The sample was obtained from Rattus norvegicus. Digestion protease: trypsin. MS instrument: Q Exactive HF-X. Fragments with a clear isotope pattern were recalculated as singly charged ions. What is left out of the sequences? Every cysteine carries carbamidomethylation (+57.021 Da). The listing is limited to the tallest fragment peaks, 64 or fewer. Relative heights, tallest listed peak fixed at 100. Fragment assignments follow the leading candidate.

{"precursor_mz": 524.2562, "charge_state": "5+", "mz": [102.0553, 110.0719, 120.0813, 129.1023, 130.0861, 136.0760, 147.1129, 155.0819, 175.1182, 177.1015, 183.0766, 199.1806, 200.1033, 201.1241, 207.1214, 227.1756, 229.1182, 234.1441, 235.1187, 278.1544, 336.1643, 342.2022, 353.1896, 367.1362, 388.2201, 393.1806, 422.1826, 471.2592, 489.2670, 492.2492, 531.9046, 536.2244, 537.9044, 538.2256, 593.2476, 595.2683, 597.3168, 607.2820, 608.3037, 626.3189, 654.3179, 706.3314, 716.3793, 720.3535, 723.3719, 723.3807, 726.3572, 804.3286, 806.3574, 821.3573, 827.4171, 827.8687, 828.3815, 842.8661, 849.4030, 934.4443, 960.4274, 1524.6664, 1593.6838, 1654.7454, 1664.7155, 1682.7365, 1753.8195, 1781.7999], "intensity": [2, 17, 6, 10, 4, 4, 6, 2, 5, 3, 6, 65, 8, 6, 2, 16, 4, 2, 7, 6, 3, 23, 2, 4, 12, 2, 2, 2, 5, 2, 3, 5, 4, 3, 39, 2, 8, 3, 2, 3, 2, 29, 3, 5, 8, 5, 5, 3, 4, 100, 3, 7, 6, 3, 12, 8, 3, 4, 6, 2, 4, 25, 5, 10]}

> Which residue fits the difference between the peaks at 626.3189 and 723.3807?
Spacing 97.0618 -> proline (P), residue mass 97.0528.

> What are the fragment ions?
mz,ion
102.0553,imm. E
110.0719,imm. H
129.1023,y1-H2O
130.0861,y1-NH3
147.1129,y1
234.1441,y2
353.1896,y7-H2O 2+
367.1362,b3
388.2201,y4
471.2592,y5-H2O
489.2670,y5
537.9044,b14 3+
626.3189,y6
723.3807,y7
806.3574,b14 2+
1524.6664,b13
1593.6838,b14-H2O
1654.7454,a15
1664.7155,b15-H2O
1682.7365,b15
1753.8195,a16
1781.7999,b16

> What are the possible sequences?
* HNDGREDRDIQMGSAVLPHTPGSK (99%)

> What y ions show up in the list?
y1, y2, y4, y5, y6 and y7.

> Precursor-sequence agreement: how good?
m/z (calc) = 524.2565; error = -0.6 ppm.

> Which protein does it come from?
Receptor-type tyrosine-protein phosphatase zeta (Ptprz1, Q62656), residues 1516 to 1539.

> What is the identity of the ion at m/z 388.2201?
The ion y4 accounts for m/z 388.2201: the last 4 residues (PGSK), charge 1+.